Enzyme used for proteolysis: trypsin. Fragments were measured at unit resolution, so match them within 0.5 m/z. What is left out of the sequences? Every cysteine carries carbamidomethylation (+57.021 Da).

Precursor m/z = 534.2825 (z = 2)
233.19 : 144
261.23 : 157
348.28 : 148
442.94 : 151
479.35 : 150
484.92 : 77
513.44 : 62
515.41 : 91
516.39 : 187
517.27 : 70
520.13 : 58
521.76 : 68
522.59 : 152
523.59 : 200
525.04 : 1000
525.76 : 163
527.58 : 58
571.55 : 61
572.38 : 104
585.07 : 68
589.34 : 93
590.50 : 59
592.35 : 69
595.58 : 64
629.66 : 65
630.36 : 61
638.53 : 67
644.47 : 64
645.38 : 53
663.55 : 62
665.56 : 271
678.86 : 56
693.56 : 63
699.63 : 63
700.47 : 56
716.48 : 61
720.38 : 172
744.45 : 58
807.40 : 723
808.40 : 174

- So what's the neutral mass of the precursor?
  1066.550 Da, where the mass equals 2 times (m/z − 1.00728).

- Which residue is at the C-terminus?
  K = lysine.

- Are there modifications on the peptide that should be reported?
  No modification to report.

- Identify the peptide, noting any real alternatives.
  LFSQLMSNK
Assignment confidence: 99%

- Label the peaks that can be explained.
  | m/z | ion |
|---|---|
| 233.19 | a2 |
| 261.23 | y2 or b2 |
| 348.28 | y3 or b3 |
| 479.35 | y4 |
| 525.04 | parent-H2O²⁺ |
| 572.38 | b5-NH3 |
| 589.34 | b5 |
| 592.35 | y5 |
| 720.38 | y6 or b6 |
| 807.40 | y7 |
| 808.40 | y7 iso1 |

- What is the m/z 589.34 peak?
  The ion b5 gives the peak at m/z 589.34; it corresponds to the first 5 residues (LFSQL), charge 1+.

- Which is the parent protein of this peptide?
  Plexin-A2 (A0A8W8LSA4), residues 1298 to 1306; number of other genes with the same peptide: 1.